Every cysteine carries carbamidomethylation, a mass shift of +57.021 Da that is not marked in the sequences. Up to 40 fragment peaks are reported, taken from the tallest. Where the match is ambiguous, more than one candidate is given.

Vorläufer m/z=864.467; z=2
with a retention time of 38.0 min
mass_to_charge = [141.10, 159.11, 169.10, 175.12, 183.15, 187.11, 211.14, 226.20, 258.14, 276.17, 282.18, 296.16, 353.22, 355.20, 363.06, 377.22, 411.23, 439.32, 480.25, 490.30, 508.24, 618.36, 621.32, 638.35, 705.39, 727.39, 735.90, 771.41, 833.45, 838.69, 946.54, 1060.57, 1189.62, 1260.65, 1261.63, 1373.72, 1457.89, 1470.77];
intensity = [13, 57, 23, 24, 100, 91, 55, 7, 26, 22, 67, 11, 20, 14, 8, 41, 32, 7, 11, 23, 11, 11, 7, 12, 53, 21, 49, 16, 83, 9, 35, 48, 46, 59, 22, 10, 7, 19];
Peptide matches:
1) SVAPLAENLQSQLTTR [secure]
Modified residues: none; Elemental formula: C73H126N22O26; Explained intensity: 89%; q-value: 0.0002; Order not shown by the fragments: S1-V2
Assigned peaks:
mz,ion
175.12,y1
276.17,y2
377.22,y3
490.30,y4
618.36,y5
705.39,y6
833.45,y7
946.54,y8
1060.57,y9
1189.62,y10
1260.65,y11
1373.72,y12
735.90,y13 2+
771.41,y14 2+
187.11,b2
258.14,b3
355.20,b4
727.39,y13-NH3 2+
169.10,b2-H2O
159.11,a2
183.15,int. PL-CO
211.14,int. PL
282.18,int. APL
353.22,int. APLA
411.23,int. PLAE
638.35,int. PLAENL

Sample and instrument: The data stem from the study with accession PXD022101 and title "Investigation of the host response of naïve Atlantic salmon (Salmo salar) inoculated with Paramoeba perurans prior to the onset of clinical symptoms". Sample origin: Salmo salar. Recorded for this sample: material: blood serum. Proteolysis: trypsin. Instrument: Q Exactive; fragmentation: HCD.